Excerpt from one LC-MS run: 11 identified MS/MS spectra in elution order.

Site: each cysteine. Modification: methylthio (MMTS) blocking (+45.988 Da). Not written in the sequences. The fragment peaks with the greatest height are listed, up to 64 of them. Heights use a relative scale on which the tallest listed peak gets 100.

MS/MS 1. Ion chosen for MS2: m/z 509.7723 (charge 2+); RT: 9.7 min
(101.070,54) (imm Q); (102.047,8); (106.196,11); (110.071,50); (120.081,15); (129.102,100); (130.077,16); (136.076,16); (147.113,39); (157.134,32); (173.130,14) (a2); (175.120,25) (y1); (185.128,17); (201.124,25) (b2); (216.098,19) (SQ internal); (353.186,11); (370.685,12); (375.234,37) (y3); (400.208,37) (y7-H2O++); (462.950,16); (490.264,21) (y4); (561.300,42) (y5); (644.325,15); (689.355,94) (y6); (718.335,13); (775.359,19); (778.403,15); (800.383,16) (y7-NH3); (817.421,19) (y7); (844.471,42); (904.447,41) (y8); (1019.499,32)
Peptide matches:
1) LSQQADLSR at M+1: 99%

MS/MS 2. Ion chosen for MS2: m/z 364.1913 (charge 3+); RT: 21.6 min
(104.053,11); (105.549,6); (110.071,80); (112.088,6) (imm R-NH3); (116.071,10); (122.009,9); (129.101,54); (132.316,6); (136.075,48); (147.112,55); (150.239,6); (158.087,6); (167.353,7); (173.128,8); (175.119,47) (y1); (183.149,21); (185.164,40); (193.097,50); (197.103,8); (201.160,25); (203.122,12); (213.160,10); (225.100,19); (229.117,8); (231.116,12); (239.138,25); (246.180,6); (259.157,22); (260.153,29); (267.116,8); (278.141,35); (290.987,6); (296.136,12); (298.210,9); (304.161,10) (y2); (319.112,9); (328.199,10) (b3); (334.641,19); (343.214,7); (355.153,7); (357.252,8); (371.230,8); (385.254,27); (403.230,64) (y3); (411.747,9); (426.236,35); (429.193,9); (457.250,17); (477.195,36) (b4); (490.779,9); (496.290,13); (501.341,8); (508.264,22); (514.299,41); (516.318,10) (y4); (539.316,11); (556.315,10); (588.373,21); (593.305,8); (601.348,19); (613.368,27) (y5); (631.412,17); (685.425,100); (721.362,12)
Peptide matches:
1) KAQCPIVER at M+1: 99%

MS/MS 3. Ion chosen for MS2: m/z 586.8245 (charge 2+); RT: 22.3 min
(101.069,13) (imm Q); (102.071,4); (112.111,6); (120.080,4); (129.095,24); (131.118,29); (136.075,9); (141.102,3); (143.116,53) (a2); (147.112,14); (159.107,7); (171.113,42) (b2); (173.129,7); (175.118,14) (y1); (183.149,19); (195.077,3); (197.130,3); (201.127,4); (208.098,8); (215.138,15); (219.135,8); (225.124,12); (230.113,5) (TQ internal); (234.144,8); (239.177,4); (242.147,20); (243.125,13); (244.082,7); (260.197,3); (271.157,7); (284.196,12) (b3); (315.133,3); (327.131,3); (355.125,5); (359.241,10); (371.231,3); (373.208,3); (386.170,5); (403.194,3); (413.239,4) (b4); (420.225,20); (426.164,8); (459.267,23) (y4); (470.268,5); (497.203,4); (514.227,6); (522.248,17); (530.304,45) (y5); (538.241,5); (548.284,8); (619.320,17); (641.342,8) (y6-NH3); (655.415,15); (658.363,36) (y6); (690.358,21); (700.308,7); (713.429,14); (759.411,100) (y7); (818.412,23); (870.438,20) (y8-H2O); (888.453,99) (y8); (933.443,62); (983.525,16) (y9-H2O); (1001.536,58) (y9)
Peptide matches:
1) AVIETQAGNLR at M+1: 99%

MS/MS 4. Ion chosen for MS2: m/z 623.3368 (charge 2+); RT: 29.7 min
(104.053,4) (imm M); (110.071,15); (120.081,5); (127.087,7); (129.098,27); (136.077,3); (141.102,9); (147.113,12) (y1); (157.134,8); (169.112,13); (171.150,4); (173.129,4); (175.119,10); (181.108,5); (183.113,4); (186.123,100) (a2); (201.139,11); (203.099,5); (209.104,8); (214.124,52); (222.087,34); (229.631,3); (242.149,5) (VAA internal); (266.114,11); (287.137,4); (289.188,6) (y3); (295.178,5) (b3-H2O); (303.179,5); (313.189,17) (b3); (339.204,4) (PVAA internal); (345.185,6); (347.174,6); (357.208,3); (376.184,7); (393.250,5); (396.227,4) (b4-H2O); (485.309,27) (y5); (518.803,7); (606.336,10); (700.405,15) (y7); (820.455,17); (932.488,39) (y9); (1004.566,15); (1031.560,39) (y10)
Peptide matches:
1) NVVTMTNPVAAK at M+1: 99%

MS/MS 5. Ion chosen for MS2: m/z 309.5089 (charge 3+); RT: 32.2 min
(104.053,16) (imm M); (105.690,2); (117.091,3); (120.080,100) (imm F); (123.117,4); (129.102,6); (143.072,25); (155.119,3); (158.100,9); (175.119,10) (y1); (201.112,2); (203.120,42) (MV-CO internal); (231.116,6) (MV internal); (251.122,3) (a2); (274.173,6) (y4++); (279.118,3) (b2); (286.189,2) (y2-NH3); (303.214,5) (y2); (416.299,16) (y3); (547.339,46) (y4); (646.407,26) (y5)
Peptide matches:
1) FMVMLKR at M+2: 90%

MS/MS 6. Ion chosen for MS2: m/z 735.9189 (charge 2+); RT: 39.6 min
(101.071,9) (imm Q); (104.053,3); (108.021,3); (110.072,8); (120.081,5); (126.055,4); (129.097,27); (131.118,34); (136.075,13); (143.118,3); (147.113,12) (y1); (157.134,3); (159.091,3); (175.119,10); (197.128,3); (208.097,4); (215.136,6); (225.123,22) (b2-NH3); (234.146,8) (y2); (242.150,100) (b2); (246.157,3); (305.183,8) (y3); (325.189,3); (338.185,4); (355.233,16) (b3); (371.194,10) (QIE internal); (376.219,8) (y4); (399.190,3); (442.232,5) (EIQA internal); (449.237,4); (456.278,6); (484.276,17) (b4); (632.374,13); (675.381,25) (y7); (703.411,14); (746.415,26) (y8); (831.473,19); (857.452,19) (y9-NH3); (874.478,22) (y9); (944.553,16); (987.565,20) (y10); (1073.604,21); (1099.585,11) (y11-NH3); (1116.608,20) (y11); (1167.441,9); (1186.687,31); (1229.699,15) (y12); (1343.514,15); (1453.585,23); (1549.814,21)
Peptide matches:
1) LQIEIQAGAK(carb)AASK: 85%
2) anything else: 15%

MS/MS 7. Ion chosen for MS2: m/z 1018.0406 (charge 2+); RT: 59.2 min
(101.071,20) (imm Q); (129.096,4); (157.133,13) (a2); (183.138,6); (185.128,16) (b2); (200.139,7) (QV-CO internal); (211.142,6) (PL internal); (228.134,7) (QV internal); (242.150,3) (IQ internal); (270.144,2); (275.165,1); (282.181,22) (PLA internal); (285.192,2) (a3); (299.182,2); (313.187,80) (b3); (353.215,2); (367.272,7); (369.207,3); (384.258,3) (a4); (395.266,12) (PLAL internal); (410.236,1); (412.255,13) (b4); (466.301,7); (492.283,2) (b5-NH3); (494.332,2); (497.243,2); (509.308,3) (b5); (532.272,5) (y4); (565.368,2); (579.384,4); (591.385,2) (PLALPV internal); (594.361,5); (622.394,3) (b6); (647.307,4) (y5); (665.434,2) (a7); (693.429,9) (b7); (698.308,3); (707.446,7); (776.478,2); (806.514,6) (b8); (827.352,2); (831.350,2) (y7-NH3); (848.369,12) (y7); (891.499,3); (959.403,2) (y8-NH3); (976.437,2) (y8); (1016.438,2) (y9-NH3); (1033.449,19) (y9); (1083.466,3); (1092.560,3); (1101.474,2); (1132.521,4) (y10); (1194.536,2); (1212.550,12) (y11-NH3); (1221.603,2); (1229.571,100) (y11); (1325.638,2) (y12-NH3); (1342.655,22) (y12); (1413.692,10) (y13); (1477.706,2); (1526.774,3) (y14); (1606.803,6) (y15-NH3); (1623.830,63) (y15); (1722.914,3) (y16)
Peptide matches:
1) AIQVPLALPVGQNSN(deam)EQQK: 95%

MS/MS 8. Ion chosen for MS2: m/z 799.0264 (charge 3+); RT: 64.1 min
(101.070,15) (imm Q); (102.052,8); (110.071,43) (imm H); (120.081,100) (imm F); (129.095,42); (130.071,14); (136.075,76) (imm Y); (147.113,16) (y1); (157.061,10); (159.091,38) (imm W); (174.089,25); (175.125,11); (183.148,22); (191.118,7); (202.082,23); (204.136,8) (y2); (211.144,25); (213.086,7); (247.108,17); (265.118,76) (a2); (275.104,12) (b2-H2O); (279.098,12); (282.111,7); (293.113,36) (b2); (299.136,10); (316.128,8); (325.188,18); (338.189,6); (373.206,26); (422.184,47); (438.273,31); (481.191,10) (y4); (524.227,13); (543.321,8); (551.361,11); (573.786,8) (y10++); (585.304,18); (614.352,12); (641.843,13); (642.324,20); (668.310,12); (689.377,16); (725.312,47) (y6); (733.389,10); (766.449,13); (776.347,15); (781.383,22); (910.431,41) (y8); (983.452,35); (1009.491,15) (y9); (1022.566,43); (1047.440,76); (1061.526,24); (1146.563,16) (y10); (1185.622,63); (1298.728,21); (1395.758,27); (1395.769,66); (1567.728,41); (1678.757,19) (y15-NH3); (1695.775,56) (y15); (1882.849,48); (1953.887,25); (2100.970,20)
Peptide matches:
1) EYFAWEGDFTHVGKPFCQGK at M+3: 90%

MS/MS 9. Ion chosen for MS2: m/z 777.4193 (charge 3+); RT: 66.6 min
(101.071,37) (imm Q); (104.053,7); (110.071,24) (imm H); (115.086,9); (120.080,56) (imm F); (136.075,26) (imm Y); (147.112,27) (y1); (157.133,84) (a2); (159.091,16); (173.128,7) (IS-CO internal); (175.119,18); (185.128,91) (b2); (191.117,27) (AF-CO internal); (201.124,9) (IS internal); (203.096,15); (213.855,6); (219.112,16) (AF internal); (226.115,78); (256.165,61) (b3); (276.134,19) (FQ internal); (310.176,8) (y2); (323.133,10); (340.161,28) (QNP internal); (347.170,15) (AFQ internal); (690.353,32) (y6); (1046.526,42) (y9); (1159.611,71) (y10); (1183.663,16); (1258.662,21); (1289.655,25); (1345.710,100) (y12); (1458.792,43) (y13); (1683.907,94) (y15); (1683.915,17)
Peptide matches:
1) ALAFQNPQISVLENLHTAAYK at M+2: 98%

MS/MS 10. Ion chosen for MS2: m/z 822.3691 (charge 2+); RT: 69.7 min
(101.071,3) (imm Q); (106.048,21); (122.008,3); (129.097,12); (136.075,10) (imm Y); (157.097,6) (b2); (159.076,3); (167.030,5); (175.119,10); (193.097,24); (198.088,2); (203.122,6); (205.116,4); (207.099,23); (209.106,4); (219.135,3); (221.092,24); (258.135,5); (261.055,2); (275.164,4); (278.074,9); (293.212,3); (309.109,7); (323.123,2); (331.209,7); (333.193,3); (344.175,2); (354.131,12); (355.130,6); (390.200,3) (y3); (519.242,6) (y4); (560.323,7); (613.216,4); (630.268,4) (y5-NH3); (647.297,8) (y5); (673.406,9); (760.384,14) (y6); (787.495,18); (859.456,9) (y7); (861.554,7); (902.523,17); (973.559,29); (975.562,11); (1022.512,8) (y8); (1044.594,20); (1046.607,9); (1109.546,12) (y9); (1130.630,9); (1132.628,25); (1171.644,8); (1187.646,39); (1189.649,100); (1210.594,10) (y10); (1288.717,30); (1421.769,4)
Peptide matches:
1) GVCQTSYVIQEDQK: 90%

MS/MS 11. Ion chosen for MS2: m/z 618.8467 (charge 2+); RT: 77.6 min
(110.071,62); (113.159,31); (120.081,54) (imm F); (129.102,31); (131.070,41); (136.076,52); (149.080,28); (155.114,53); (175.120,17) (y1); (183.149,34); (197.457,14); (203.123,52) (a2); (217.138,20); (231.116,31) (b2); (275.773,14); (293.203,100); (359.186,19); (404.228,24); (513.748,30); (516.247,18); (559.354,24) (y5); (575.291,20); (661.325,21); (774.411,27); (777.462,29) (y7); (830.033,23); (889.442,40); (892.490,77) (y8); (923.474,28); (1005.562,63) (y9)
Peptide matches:
1) VMLDFALAISR at M+1: 99%

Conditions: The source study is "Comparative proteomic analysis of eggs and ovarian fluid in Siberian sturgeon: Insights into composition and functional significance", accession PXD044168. Organism(s): Acipenser baerii. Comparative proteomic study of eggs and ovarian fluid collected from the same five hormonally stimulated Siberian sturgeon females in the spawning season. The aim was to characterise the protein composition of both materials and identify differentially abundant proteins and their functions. Proteolysis: trypsin. Spectrometer: Orbitrap Exploris 480.